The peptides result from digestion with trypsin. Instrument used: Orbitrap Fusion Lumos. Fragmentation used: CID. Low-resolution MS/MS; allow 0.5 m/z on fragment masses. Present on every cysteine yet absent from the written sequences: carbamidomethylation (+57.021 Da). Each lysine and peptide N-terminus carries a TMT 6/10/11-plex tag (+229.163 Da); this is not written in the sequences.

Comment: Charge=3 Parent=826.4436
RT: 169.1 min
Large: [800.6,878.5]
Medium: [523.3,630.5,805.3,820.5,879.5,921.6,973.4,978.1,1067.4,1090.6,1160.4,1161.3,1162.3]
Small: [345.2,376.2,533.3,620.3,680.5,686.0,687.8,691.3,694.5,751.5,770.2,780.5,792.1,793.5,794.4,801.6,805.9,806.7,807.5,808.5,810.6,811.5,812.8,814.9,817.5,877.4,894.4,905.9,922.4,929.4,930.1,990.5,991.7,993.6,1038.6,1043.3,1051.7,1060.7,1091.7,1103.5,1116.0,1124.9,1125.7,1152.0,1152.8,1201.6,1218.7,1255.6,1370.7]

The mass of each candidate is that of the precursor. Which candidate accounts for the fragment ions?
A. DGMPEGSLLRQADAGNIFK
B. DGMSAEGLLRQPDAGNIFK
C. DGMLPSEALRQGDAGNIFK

The answer is B, DGMSAEGLLRQPDAGNIFK.

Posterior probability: 0.99
Fragment assignments: 345.2: b1 | 376.2: y1 | 523.3: y2 | 533.3: b3 | 620.3: b4 | 630.5: b10++ | 687.8: y10++ | 691.3: b5 | 694.5: b11++ | 800.6: b13++ | 807.5: y5 | 808.5: y5 M+1 | 877.4: b7 | 878.5: y6 | 879.5: y6 M+1 | 921.6: b16++ | 973.4: y16++ or b8-NH3 | 978.1: b17++ | 990.5: b8 | 991.7: b8 M+1 | 993.6: y7 | 1038.6: y17++ | 1051.7: b18++ | 1067.4: y18++ | 1090.6: y8 | 1091.7: y8 M+1 | 1103.5: b9 | 1201.6: y9-NH3 | 1218.7: y9 | 1370.7: b11-NH3